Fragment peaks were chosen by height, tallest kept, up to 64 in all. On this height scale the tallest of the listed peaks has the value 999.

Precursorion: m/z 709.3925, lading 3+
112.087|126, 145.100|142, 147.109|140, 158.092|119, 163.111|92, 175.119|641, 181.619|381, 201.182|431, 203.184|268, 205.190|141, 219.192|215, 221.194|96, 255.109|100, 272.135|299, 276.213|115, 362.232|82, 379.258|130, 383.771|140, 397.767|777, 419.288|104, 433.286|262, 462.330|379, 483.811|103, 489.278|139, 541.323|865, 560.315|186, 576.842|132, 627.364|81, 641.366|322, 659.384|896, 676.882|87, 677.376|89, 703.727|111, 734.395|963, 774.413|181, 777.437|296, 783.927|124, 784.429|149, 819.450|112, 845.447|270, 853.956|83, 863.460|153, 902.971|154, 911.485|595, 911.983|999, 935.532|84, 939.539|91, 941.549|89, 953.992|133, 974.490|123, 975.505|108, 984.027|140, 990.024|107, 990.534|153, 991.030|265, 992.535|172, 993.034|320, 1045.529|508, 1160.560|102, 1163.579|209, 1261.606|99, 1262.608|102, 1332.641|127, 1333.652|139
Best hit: none found
Observed mass: 2125.156 Da

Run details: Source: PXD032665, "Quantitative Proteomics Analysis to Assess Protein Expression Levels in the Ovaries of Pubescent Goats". The sample material stems from Capra hircus. Recorded for this sample: strain: Anhui white goat; material: ovary; itraq mix: prepubertal and pubertal ovaries. The protease used was trypsin. Spectra from Q Exactive HF.